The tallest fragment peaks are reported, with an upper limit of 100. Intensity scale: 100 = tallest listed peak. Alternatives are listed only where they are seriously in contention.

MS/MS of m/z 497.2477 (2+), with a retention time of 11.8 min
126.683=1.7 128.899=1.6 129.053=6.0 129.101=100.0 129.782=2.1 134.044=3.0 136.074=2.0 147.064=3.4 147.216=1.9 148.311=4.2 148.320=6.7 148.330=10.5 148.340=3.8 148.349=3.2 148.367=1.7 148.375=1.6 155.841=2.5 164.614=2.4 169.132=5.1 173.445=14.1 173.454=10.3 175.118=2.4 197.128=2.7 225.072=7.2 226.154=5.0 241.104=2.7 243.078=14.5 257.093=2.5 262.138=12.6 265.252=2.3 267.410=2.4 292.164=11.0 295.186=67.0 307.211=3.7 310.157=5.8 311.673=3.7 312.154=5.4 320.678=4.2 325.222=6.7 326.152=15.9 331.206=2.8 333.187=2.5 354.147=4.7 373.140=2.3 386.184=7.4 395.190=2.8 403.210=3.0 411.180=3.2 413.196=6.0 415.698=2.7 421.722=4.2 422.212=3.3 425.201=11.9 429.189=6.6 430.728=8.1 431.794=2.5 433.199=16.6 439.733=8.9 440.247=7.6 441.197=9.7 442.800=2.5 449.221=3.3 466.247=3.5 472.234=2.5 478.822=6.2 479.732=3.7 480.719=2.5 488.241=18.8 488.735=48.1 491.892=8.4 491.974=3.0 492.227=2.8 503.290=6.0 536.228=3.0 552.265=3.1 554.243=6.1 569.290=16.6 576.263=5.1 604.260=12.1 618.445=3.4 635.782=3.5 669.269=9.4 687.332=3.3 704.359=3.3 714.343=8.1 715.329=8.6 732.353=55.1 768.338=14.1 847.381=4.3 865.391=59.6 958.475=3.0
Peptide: KPVDEYKD
Match probability: 0.99
Chemical formula: C44H68N10O16 | Monoisotopic mass: 992.4815 Da | Bonds covered: 7 of 7 | Neutral mass: 992.481 Da | Specificity: one end was not made by the enzyme | Residues the ladder does not order: none
Assignments:
134.04 → y1+
136.07 → imm. Y
169.13 → internal PV-CO
197.13 → internal PV
226.15 → b2+
262.14 → y2+
292.16 → internal YK
307.21 → b3-H2O+
312.15 → internal PVD
325.22 → b3+
421.72 → b7-H2O++
422.21 → b7-NH3++
425.20 → y3+
430.73 → b7++
433.20 → y7++
440.25 → b4+
441.20 → internal PVDE
488.24 → p-H2O++
488.74 → p-NH3++
536.23 → y4-H2O+
552.27 → b5-NH3+
554.24 → y4+
569.29 → b5+
604.26 → internal PVDEY
669.27 → y5+
704.36 → a6+
714.34 → b6-H2O+
715.33 → b6-NH3+
732.35 → b6+
768.34 → y6+
847.38 → y7-H2O+
865.39 → y7+

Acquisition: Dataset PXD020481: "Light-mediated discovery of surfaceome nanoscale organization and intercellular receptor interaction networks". Thiorhodamine-coupled holo-transferrin in D2O PBS ± 5 mM biocytin-hydrazide, illuminated at 590 nm for 15 min or kept dark; trypsin digest, C18 cleanup; nanoLC C18 reversed phase, Orbitrap DDA, HCD; open modification search. Conditions of this sample: organism: Homo sapiens; material: purified holo-transferrin coupled to thiorhodamine singlet oxygen generator; biocytin-hydrazide: 5 mM; method: nanoLC reversed phase C18, Orbitrap Fusion Lumos, data-dependent acquisition. The digestion used trypsin. Tandem mass spectra were obtained by HCD.